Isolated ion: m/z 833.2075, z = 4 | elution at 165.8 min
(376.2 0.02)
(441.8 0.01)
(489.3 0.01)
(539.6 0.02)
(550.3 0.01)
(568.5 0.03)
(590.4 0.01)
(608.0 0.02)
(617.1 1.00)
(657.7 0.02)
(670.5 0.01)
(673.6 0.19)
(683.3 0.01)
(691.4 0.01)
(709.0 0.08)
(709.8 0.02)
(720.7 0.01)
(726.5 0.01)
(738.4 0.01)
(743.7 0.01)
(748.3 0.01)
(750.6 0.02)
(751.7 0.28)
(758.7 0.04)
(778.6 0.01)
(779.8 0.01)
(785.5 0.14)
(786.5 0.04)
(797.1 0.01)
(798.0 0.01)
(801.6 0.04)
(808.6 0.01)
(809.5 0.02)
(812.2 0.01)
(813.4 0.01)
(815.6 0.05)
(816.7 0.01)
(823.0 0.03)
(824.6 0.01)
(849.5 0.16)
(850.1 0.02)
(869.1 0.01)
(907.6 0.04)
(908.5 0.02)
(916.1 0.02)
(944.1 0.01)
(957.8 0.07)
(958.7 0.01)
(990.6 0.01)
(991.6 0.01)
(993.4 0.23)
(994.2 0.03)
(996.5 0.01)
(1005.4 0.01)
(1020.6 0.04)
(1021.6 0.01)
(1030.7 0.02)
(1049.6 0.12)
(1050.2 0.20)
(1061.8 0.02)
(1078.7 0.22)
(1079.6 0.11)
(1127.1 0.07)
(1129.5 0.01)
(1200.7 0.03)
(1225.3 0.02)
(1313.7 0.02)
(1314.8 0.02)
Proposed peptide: (+229.16)-EPEAEPPVPPQVSVEVALPPPAEHEVK(+229.16) (firm)
Modifications: a TMT 6/10/11-plex tag on the N-terminus and a TMT 6/10/11-plex tag on K27; Formula: C146[13C]8H243N33[15N]2O46; Intensity explained: 73%; Bond coverage: 8 of 26; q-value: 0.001; Source protein: Apoptotic chromatin condensation inducer in the nucleus (ACIN1, Q9UKV3); Precursor neutral mass: 3328.801 Da; Order not shown by the fragments: E1-E5, P6-V8, P9-V14, P20-K27
Annotation:
y8++ 568.5
y9++ 617.1
y10++ 673.6
y11++ 709.0
y12++ 758.7
y13++ 823.0
y19++ 1127.1
y19+++ 751.7
y22+++ 849.5
b5+ 785.5
b8+ 1078.7
b16++ 957.8
b17++ 993.4
b18++ 1049.6
b5+ isotope 786.5
b8+ isotope 1079.6

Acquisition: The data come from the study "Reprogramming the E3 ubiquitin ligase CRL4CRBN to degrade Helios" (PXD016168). The sample under study is from Homo sapiens. The sample: run type: fraction series; strain: Jurkat; material: cells; health: T-cell acute lymphoblastic leukemia cell line; time: 4 hours; tmt channels: vehicle (DMSO) x3, ALV1 1 µM, ALV2 1 µM; fraction: 13. Peptides were produced with trypsin as the protease. Tandem mass spectra were obtained on Orbitrap Fusion Lumos by means of CID fragmentation. Fragment masses are of low resolution, good to about 0.5 m/z.